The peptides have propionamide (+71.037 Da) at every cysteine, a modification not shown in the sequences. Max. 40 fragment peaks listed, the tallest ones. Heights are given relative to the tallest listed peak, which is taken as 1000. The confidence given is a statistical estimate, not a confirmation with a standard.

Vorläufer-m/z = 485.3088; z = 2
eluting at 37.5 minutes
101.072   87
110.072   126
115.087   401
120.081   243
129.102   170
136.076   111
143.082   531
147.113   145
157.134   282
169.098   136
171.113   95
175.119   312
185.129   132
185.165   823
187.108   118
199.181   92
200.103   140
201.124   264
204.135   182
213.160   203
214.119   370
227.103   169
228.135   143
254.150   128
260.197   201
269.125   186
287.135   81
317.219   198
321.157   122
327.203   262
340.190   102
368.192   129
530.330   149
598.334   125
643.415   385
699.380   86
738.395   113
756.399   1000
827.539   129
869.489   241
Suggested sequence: NVLINVLGK
Confidence: secure
Molecular formula: C44H80N12O12; Theoretical neutral mass: 968.6019 Da; Explained intensity: 22%; Bond coverage: 6 of 8; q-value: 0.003
Marked peaks:
- 147.113: y1
- 204.135: y2
- 317.219: y3
- 530.330: y5
- 643.415: y6
- 214.119: b2
- 327.203: b3
- 129.102: y1-H2O
- 187.108: y2-NH3

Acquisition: Digestion protease: trypsin. Acquisition instrument: Q Exactive.